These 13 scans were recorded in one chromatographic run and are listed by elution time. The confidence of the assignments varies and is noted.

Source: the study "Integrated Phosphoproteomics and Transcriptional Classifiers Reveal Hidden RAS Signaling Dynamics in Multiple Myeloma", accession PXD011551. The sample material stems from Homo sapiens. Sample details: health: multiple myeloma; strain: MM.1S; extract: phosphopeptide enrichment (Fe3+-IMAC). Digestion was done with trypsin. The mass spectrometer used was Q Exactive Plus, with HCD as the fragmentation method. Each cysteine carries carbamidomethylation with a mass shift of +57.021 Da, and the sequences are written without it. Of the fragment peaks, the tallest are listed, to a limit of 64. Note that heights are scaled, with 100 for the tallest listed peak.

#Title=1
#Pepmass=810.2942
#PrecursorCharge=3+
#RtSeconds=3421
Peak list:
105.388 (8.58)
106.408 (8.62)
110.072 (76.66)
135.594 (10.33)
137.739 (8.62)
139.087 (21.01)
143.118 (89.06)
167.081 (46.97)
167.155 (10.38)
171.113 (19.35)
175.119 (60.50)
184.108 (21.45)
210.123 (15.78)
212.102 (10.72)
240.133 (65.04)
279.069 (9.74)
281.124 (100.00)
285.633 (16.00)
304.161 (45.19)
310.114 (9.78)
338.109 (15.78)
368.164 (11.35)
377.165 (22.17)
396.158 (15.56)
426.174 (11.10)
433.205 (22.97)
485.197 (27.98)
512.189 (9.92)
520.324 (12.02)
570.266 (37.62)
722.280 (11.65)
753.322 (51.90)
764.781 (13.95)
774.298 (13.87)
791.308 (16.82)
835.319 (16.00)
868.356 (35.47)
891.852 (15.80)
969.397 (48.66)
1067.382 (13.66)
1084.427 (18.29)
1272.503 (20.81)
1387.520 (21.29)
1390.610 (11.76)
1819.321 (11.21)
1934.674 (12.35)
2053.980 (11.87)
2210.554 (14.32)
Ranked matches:
- GLS(+79.97)PNNSGHDSTDTDS(+79.97)NHEER - 99%
Bonds covered: 7 of 20 | Stretches of unproven order: G1-L2, P4-D13, T14-N17
Annotated peaks:
ion	m/z
imm(H)	110.07
a2	143.12
b2	171.11
y1	175.12
internal PN-CO	184.11
internal PN	212.10
b3-H3PO4	240.13
y4^2	285.63
y2	304.16
a3	310.11
b3	338.11
y6-H3PO4^2	377.17
y3	433.21
y4	570.27
y6-H3PO4	753.32
y14-H3PO4^2	791.31
y7-H3PO4	868.36
y16-H3PO4^2	891.85
y8-H3PO4	969.40
y8	1067.38
y9-H3PO4	1084.43
y11-H3PO4	1272.50
y12-H3PO4	1387.52

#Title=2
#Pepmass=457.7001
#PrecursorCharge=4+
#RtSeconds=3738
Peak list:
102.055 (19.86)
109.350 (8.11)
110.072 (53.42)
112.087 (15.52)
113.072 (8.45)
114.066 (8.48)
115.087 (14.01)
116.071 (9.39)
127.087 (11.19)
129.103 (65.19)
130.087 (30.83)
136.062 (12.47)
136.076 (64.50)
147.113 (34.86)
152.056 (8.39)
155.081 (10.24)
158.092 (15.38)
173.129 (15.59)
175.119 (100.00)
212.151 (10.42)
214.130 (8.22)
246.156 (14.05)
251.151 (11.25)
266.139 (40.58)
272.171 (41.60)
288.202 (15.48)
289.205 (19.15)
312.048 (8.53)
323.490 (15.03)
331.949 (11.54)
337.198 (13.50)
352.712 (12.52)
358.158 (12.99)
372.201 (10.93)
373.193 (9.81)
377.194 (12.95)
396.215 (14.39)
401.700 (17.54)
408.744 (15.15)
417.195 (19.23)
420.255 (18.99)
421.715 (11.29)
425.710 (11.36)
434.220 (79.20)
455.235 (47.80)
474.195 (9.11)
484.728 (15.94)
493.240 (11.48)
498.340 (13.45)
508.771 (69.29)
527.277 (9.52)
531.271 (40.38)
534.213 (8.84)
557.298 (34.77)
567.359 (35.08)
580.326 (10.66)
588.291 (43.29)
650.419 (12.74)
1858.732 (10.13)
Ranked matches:
- RGS(+79.97)KGHMNYEGPGMAR - 95%
Bonds covered: 7 of 15 | Stretches of unproven order: R1-G2, S3-E10
Annotated peaks:
ion	m/z
imm(E)	102.06
imm(H)	110.07
imm(R-NH3)	112.09
imm(Y)	136.08
y1-NH3	158.09
y1	175.12
b2	214.13
y2	246.16
y5^2	266.14
y3	377.19
y4-NH3	417.20
b8-H3PO4^2	425.71
y4	434.22
y5	531.27
y6	588.29

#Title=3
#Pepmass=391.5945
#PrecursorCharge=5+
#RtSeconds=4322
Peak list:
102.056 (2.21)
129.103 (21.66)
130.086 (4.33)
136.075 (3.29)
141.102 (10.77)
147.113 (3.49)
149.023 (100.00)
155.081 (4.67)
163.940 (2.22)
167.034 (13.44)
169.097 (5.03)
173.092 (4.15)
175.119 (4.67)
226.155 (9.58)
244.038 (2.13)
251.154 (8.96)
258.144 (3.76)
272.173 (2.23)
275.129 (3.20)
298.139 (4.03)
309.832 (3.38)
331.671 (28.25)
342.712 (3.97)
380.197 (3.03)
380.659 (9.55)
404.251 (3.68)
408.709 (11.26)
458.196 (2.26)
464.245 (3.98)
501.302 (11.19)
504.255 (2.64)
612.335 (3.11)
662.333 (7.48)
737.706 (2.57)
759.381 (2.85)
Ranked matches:
- IHRAS(+79.97)DPGLPAEEPKEK - 99%
Bonds covered: 7 of 16 | Stretches of unproven order: I1-H2, R3-D6, P7-L9, P10-A11, K15-E16
Annotated peaks:
ion	m/z
imm(E)	102.06
y1-H2O	129.10
y1-NH3	130.09
y1	147.11
b2	251.15
y2-H2O	258.14
internal PAE	298.14
y8^3	309.83
b6-H3PO4^2	331.67
y6^2	380.20
b6^2	380.66
y3	404.25
b8-H3PO4^2	408.71
y8^2	464.25
y4	501.30
y5-H2O	612.34
b6-H3PO4	662.33
y6	759.38

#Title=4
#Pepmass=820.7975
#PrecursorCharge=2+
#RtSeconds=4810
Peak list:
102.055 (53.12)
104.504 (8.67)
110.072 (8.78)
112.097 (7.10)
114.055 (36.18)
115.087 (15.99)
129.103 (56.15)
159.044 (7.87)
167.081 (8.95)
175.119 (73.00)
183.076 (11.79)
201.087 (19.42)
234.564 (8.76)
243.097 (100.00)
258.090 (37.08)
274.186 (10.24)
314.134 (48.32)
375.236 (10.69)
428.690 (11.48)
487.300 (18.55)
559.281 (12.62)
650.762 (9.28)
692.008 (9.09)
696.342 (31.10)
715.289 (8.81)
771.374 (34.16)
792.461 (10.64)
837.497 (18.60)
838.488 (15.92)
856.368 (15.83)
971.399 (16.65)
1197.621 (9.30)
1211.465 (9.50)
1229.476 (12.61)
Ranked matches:
- (+42.01)-AEAEEDCHS(+79.97)DTVR - 95%
Bonds covered: 6 of 12 | Stretches of unproven order: E4-D10
Annotated peaks:
ion	m/z
imm(E)	102.06
imm(H)	110.07
b1	114.06
y1	175.12
internal EA-H2O	183.08
internal EA	201.09
b2	243.10
y2	274.19
b3	314.13
y3	375.24
y7-H3PO4^2	428.69
y5-H3PO4	559.28
y11-H3PO4^2	650.76
y6-H3PO4	696.34
y12-H3PO4^2	715.29
y7-H3PO4	856.37
y8-H3PO4	971.40
y10-H3PO4	1229.48

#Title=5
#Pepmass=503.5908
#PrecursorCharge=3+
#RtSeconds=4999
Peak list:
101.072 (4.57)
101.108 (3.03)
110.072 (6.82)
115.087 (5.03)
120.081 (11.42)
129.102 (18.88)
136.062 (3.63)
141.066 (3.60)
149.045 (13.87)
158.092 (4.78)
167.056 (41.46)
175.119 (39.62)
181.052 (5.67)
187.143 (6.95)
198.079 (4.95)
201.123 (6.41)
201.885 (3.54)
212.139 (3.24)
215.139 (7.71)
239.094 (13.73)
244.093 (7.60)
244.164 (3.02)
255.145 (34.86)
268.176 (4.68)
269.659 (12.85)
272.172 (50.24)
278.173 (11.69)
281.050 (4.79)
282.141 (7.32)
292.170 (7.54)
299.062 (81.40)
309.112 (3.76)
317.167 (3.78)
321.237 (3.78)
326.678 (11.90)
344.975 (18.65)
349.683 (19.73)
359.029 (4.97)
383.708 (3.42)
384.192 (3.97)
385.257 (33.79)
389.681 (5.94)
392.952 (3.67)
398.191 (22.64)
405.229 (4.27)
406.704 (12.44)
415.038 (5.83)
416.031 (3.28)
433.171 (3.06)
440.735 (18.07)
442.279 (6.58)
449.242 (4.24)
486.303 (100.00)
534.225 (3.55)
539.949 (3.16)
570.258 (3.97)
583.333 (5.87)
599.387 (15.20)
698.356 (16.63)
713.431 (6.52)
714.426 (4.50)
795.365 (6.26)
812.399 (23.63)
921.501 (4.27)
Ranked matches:
- KRSAS(+79.97)ADNLTLPR - 65%
- KRS(+79.97)ASADNLTLPR - 35%
Positional isomers that this scan does not fully resolve.
Annotated peaks for the leading candidate:
ion	m/z
a1	101.11
y1-NH3	158.09
y1	175.12
internal LT-CO	187.14
internal LT	215.14
y2-NH3	255.15
b2-NH3	268.18
y2	272.17
b6-H3PO4^2	292.17
b7-H3PO4^2	349.68
y3	385.26
b8-H3PO4^2	406.70
y4	486.30
b6-H3PO4	583.33
y5	599.39
b7-H3PO4	698.36
y6	713.43
b8-H3PO4	812.40

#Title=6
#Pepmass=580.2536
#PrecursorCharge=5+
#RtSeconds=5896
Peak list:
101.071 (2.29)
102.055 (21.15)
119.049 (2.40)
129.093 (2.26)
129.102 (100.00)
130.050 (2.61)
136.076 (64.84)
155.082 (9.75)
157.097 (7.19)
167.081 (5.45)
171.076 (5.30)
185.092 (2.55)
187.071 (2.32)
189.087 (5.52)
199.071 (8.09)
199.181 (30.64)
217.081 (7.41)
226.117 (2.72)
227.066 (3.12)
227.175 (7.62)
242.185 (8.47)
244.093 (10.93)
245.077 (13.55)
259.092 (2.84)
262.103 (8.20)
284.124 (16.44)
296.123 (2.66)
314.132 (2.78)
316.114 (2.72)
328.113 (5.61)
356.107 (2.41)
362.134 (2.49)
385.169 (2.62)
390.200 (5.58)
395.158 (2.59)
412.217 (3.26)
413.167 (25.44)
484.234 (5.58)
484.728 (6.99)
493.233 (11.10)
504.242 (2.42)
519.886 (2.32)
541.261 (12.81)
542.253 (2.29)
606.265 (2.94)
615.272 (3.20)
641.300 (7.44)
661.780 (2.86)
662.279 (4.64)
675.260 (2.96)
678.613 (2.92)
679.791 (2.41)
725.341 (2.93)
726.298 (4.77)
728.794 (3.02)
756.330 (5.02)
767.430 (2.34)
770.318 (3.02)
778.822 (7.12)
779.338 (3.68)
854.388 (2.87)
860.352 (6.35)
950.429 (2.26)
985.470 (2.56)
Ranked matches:
- LLKPGEEPSEYT(+79.97)DEEDTKDHNKQD - 90%
Bonds covered: 10 of 23 | Stretches of unproven order: K3-E7, P8-D13, E15-D16, T17-K18, Q23-D24
Annotated peaks:
ion	m/z
imm(Q)	101.07
imm(E)	102.06
imm(Y)	136.08
a2	199.18
b2	227.18
y2-H2O	244.09
y2-NH3	245.08
y2	262.10
internal PGE	284.12
internal EPS-H2O	296.12
internal EPS	314.13
internal GEE	316.11
y3	390.20
internal KPGE	412.22
internal PGEE	413.17
y8-H2O^2	484.23
y8-NH3^2	484.73
y8^2	493.23
y4	504.24
y10-H2O^2	606.27
y10^2	615.27
y5	641.30
y11^2	679.79
y12-NH3^2	728.79
y6	756.33
b7	767.43
y13-H3PO4^2	778.82
y14-H3PO4^2	860.35
y8	985.47

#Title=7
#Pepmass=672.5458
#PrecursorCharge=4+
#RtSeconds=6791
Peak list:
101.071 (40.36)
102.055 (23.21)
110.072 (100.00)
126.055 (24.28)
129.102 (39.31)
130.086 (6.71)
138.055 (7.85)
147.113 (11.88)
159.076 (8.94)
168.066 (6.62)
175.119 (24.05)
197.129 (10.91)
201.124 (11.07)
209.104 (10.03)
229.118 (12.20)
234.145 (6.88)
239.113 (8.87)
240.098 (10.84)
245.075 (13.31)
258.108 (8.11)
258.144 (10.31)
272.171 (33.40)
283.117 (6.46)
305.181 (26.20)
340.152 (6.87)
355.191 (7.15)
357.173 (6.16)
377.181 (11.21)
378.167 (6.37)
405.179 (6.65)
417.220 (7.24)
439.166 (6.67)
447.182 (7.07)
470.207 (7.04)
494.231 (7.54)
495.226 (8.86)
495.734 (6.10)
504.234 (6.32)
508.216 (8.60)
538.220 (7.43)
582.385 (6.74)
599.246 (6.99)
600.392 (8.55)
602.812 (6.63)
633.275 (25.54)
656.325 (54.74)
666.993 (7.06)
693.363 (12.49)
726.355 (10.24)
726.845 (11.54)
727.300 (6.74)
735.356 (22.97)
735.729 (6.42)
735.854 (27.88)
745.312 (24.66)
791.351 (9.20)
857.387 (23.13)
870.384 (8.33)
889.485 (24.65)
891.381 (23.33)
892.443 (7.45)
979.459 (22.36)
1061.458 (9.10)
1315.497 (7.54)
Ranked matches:
- TS(+79.97)SFTEQLDEGTPNRENASTHASK - 40%
- TSS(+79.97)FTEQLDEGTPNRENASTHASK - 30%
- T(+79.97)SSFTEQLDEGTPNRENASTHASK - 10%
- TSSFT(+79.97)EQLDEGTPNRENASTHASK - 5%
Positional isomers that this scan does not fully resolve.
Annotated peaks for the leading candidate:
ion	m/z
imm(Q)	101.07
imm(E)	102.06
imm(H)	110.07
y1-H2O	129.10
y1-NH3	130.09
y1	147.11
y2	234.15
b3-H3PO4	258.11
y3	305.18
internal FTE	378.17
b4-H3PO4	405.18
y12^2	656.33
y14-H2O^2	726.36
y14-NH3^2	726.85
y14^2	735.36
y14^2 isotope	735.85
y16^2	857.39

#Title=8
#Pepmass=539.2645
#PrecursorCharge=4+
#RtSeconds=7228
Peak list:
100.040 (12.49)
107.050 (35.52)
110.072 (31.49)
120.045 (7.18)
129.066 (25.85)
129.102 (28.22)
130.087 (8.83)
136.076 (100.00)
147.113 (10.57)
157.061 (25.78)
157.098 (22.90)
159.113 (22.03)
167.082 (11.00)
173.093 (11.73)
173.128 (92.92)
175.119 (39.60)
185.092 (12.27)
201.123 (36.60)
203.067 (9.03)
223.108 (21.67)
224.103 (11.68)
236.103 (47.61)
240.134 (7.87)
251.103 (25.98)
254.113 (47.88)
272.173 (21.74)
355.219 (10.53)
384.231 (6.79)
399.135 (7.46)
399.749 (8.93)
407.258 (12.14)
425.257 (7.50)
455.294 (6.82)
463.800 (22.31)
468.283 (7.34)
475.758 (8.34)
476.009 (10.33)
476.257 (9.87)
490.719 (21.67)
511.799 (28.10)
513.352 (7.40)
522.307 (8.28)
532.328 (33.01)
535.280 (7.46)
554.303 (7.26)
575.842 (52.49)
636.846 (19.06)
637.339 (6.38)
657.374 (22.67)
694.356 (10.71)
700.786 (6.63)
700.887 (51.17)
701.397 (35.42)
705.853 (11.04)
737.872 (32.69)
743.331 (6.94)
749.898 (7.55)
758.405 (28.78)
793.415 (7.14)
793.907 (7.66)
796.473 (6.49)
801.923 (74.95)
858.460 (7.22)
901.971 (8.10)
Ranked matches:
- SS(+79.97)PSLSDSYSHLSGRPIRK - 90%
- S(+79.97)SPSLSDSYSHLSGRPIRK - 10%
Positional isomers that this scan does not fully resolve.
Bonds covered: 13 of 18 | Stretches of unproven order: S1-S2, S13-R15, P16-R18
Annotated peaks for the leading candidate:
ion	m/z
imm(H)	110.07
y1-H2O	129.10
y1-NH3	130.09
imm(Y)	136.08
y1	147.11
b2-H3PO4	157.06
internal PS-CO	157.10
internal PS-H2O	167.08
internal SL-CO	173.13
internal PS	185.09
internal SL	201.12
internal SD	203.07
internal SY-CO	223.11
internal SY	251.10
b3-H3PO4	254.11
y9^3	355.22
y10^3	384.23
y7^2	407.26
y8-NH3^2	455.29
y8^2	463.80
y17^4	475.76
y17^4 isotope	476.01
y17^4 2nd isotope	476.26
y4	513.35
y9^2	532.33
y10^2	575.84
y11^2	657.37
y12^2	700.89
b8-H3PO4	743.33
y13-NH3^2	749.90
y13^2	758.41
y14-NH3^2	793.42
y7-NH3	796.47
y14^2	801.92
y15^2	858.46
y16^2	901.97

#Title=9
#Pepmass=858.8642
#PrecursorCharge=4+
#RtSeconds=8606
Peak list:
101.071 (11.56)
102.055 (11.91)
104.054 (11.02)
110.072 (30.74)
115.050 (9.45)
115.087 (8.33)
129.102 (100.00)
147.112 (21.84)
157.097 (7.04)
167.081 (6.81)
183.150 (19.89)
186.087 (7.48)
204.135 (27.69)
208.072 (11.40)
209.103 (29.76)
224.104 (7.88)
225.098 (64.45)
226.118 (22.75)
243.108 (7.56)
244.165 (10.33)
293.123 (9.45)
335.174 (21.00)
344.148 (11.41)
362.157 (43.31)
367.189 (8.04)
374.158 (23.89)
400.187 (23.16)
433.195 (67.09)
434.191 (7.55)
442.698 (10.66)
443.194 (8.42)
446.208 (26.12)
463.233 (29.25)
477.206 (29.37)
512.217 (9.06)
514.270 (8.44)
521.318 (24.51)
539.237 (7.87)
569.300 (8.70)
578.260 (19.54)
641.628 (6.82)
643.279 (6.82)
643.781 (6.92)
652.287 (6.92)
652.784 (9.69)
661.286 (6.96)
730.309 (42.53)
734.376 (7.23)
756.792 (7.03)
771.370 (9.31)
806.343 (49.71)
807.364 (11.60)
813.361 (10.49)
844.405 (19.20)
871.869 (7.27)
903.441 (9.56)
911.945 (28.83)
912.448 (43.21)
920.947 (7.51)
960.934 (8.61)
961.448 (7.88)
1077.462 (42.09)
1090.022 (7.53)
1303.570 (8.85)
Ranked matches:
- SHHAPMS(+79.97)PGSSGGGGQPLART(+79.97)PQPSSPMDQMGK - 85%
- SHHAPMSPGSS(+79.97)GGGGQPLART(+79.97)PQPSSPMDQMGK - 5%
Positional isomers that this scan does not fully resolve.
Bonds covered: 12 of 32 | Stretches of unproven order: S1-H2, P5-M6, S7-Q16, P17-Q23, P24-S26, P27-M28
Annotated peaks for the leading candidate:
ion	m/z
imm(Q)	101.07
imm(M)	104.05
imm(H)	110.07
internal GG	115.05
y1-H2O	129.10
y1	147.11
internal GQ	186.09
y2	204.14
internal HA	209.10
b2	225.10
internal QP	226.12
internal GGQ	243.11
y3	335.17
b3-H2O	344.15
b3	362.16
b4	433.20
b9-H3PO4^2	442.70
y4-NH3	446.21
y4	463.23
y10^2	539.24
y5	578.26
b6-H2O	643.28
b6	661.29
b7-H3PO4	730.31
b16^2	756.79
y14-H3PO4^2	771.37
y7	806.34
y17-H3PO4^2	911.95
y17-H3PO4^2 isotope	912.45
y17^2	960.93
y10	1077.46
y22-H3PO4^2	1090.02

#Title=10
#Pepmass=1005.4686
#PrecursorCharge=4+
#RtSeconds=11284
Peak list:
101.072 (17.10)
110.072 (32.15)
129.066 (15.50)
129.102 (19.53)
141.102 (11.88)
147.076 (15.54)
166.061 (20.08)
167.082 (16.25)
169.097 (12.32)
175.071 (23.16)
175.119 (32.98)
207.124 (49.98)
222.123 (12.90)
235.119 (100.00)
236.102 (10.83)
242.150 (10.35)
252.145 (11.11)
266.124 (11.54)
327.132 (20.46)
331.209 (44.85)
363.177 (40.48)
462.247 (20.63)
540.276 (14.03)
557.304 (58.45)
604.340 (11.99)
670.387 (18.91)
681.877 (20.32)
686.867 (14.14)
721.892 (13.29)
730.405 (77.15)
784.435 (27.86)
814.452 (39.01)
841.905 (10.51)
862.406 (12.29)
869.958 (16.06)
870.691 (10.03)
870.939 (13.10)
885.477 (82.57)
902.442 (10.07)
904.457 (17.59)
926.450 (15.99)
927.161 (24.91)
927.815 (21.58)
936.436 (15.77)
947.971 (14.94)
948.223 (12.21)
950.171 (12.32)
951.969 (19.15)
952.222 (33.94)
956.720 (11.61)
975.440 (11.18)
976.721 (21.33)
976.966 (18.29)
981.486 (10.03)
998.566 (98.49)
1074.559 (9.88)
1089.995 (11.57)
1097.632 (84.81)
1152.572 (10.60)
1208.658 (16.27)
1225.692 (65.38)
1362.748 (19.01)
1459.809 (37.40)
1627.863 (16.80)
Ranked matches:
- SSTS(+79.97)PCGTSKS(+79.97)PNREWEVLQPAPHQVITNLPEGVR - 40%
- SSTS(+79.97)PCGTS(+79.97)KSPNREWEVLQPAPHQVITNLPEGVR - 10%
- SSTSPCGTS(+79.97)KS(+79.97)PNREWEVLQPAPHQVITNLPEGVR - 5%
- SST(+79.97)SPCGTSKS(+79.97)PNREWEVLQPAPHQVITNLPEGVR - 5%
Positional isomers that this scan does not fully resolve.
Annotated peaks for the leading candidate:
ion	m/z
imm(Q)	101.07
imm(H)	110.07
internal PA-CO	141.10
a2	147.08
internal PA	169.10
b2	175.07
y1	175.12
internal PH-CO	207.12
internal PH	235.12
internal LQ	242.15
internal HQ	266.12
y3	331.21
internal PHQ	363.18
internal PHQV	462.25
y5-NH3	540.28
y5	557.30
y11-H2O^2	604.34
y6	670.39
y12^2	681.88
y13-NH3^2	721.89
y13^2	730.41
y7	784.44
y15^2	814.45
y16-NH3^2	869.96
y8	885.48
y24^3	927.16
y9	998.57
y10	1097.63
y11-NH3	1208.66
y11	1225.69
y12	1362.75
y13	1459.81

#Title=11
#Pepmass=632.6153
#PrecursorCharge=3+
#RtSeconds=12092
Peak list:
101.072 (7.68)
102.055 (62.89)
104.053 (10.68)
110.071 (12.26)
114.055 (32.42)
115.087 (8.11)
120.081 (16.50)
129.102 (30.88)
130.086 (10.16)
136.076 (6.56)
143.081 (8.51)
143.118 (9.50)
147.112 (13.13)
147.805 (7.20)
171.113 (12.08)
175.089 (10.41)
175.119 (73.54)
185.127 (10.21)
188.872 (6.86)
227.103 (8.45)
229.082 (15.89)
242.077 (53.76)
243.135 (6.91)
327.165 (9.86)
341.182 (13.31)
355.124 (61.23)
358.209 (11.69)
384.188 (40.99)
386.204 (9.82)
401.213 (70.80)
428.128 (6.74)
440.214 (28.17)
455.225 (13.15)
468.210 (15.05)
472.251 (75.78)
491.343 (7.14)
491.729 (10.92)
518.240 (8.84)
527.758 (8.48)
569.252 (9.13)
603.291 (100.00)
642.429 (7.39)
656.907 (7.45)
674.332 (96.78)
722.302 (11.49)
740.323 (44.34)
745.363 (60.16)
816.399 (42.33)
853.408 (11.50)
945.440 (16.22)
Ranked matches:
- (+42.01)-ADGS(+79.97)LTGGGLEAAAMAPER - 95%
Bonds covered: 10 of 18 | Stretches of unproven order: G3-L10, P17-E18
Annotated peaks:
ion	m/z
imm(E)	102.06
imm(M)	104.05
b1	114.06
internal AA-CO	115.09
internal AA	143.08
internal GL-CO	143.12
internal GL	171.11
y1	175.12
internal PE	227.10
b2	229.08
internal LE	243.14
b4-H3PO4	355.12
y3-NH3	384.19
y3	401.21
y4-NH3	455.23
b5-H3PO4	468.21
y4	472.25
b6-H3PO4	569.25
y5	603.29
y6	674.33
b9-H3PO4	740.32
y7	745.36
y8	816.40
b10-H3PO4	853.41
y9	945.44

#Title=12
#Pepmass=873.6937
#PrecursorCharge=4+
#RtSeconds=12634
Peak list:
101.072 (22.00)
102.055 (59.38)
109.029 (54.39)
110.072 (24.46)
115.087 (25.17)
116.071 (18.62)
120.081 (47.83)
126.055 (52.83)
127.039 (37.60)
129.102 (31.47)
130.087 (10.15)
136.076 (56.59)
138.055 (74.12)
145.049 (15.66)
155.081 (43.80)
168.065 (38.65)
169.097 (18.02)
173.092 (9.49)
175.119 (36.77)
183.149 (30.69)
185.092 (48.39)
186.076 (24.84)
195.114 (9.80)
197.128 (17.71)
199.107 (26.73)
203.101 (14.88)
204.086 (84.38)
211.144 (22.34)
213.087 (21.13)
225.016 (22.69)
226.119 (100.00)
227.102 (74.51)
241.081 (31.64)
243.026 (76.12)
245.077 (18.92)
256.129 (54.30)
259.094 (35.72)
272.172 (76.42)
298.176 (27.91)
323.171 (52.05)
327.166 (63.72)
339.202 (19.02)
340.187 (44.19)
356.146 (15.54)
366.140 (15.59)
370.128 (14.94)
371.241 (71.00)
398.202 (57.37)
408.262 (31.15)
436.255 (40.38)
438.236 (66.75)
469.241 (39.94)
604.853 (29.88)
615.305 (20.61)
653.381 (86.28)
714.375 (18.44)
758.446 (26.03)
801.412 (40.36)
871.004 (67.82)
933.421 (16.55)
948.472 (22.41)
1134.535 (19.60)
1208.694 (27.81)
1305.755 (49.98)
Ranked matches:
- GIPLAT(+79.97)GDTS(+79.97)PEPELLPGAPLPPPKEVINGNIK - 30%
- GIPLATGDT(+79.97)S(+79.97)PEPELLPGAPLPPPKEVINGNIK - 25%
Positional isomers that this scan does not fully resolve.
Annotated peaks for the leading candidate:
ion	m/z
imm(E)	102.06
y1-H2O	129.10
y1-NH3	130.09
y11^2	604.85
y12^2	653.38
y14^2	758.45
y17^2	871.00
y11	1208.69
y12	1305.76

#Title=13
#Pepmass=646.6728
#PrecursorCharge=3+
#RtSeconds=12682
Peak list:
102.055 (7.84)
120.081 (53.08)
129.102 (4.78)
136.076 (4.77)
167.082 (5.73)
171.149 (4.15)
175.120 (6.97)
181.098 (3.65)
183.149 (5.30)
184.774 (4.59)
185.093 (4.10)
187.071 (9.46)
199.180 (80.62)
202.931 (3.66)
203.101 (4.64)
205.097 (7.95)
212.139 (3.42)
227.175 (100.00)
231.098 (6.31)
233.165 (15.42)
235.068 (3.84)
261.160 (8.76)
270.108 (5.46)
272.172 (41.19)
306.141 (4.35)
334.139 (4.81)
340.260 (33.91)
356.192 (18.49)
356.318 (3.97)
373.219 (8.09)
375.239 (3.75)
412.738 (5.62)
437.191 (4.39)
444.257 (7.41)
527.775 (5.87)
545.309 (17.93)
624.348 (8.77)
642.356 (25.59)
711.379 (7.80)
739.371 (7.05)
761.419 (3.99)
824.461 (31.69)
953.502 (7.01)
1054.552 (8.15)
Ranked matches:
- ILLLFGETELS(+79.97)PTATPR - 99%
Bonds covered: 8 of 16 | Stretches of unproven order: L4-S11
Annotated peaks:
ion	m/z
imm(E)	102.06
imm(F)	120.08
y1	175.12
internal GE	187.07
a2	199.18
internal ET-CO	203.10
internal FG	205.10
b2	227.18
internal ET	231.10
internal LF-CO	233.17
internal LF	261.16
y2	272.17
internal FGE	334.14
b3	340.26
y3-NH3	356.19
y3	373.22
y8-H3PO4^2	412.74
y4	444.26
y10-H3PO4^2	527.78
y5	545.31
y6-H2O	624.35
y6	642.36
y7-H3PO4	711.38
y8-H3PO4	824.46
y9-H3PO4	953.50
y10-H3PO4	1054.55